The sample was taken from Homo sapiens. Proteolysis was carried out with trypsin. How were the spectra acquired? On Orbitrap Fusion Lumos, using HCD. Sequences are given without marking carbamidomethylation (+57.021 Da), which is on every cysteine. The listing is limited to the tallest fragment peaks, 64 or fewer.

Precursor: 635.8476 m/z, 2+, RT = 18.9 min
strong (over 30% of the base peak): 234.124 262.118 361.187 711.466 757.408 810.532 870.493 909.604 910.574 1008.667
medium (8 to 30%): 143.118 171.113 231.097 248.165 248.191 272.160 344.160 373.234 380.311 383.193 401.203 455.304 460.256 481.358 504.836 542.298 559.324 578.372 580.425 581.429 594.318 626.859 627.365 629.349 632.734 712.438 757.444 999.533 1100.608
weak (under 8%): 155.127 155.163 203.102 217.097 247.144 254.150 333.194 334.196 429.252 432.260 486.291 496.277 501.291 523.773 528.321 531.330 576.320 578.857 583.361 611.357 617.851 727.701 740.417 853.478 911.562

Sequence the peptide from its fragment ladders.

Precursor neutral mass is 1269.681 Da (m/z 635.8476, charge state 2+).

y ions read from the C-terminal end; the starting point is water plus a proton (19.018):
y1 155.127: +136.109 = K(+8.01)
y3 373.234: +218.107 = perhaps A + F (order unknown)
y4 501.291: +128.057 = Q
y5 629.349: +128.058 = Q
y6 757.408: +128.059 = Q
y7 870.493: +113.085 = L/I
y8 999.533: +129.040 = E
Step from the final y ion to the whole peptide (MH+): 271.15 = an unassigned stretch

b ions in order from the N-terminus, measured from a proton (1.007):
b2 171.113: +170.106 = perhaps A + V, or G + L/I (order unknown)
b3 272.160: +101.047 = T
b4 401.203: +129.043 = E

These steps get as far as [gap 170.106]TELQQQ[gap 218.107]K(+8), leaving the gaps open. Each L may be isoleucine.

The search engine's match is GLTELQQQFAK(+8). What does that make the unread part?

- GL: calculated 170.106, observed 170.106
- FA: calculated 218.106, observed 218.107
The peptide's calculated mass is 1269.681 Da.

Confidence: very high
Fragment assignments: 143.118 [a2]; 155.127 [y1]; 171.113 [b2]; 254.150 [b3-H2O]; 272.160 [b3]; 373.234 [y3]; 383.193 [b4-H2O]; 401.203 [b4]; 496.277 [b5-H2O]; 501.291 [y4]; 629.349 [y5]; 757.408 [y6]; 870.493 [y7]; 999.533 [y8]